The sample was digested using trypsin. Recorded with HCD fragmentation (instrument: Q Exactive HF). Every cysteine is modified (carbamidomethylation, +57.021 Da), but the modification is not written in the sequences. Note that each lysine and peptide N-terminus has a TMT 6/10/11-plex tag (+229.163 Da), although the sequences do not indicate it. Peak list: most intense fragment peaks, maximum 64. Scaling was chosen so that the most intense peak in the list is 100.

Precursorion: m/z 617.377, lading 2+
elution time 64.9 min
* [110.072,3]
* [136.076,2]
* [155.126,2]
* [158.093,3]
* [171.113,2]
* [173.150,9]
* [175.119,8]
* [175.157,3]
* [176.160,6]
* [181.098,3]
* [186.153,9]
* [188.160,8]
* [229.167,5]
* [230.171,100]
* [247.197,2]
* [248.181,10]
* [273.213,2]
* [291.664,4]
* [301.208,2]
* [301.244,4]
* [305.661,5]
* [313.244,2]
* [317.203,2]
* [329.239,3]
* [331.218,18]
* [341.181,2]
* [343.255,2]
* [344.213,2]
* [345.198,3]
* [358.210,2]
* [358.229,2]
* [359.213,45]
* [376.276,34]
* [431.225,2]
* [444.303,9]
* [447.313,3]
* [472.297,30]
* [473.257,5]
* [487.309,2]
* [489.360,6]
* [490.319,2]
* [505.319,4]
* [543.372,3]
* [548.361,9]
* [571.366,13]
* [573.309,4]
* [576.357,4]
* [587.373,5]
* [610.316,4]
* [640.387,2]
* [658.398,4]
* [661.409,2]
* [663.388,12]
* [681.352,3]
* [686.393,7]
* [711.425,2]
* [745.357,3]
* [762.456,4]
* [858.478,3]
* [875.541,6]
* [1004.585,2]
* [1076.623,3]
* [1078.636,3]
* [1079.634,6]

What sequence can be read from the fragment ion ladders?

The precursor ion at m/z 617.377 carries charge 2+, so its neutral mass is 1232.739 Da.

y ladder as read from the C-terminus, with water plus a proton (19.018) as the base:
y1 376.276: +357.258 = K(+229.16)
y2 505.319: +129.043 = E
y3 576.357: +71.038 = A
y4 663.388: +87.031 = S
y5 762.456: +99.068 = V
y6 875.541: +113.085 = L/I
Taking the last y ion from MH+ leaves 358.21 = E with the terminal +229.16

The b ladder begins at 1.007 (a proton) and is read from the N-terminus:
b1 359.213: +358.206 = E with the terminal +229.16
b2 472.297: +113.084 = L/I
b3 571.366: +99.069 = V
b4 658.398: +87.032 = S
b6 858.478: +200.080 = possibly A + E (order not shown)
From the last b ion up to MH+ less water: 357.26 = K(+229.16)

Calculated mass 1232.738 Da; matched peptide ELVSAEK. The ladders do not distinguish L from I.

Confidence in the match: 99%
Annotation:
tag ion 230.171
a1 331.218
b1 359.213
y1 376.276
a2 444.303
b2 472.297
y2-H2O 487.309
y2 505.319
a3 543.372
b3 571.366
y3 576.357
b4-H2O 640.387
b4 658.398
y4 663.388
b5-H2O 711.425
y5 762.456
b6 858.478
y6 875.541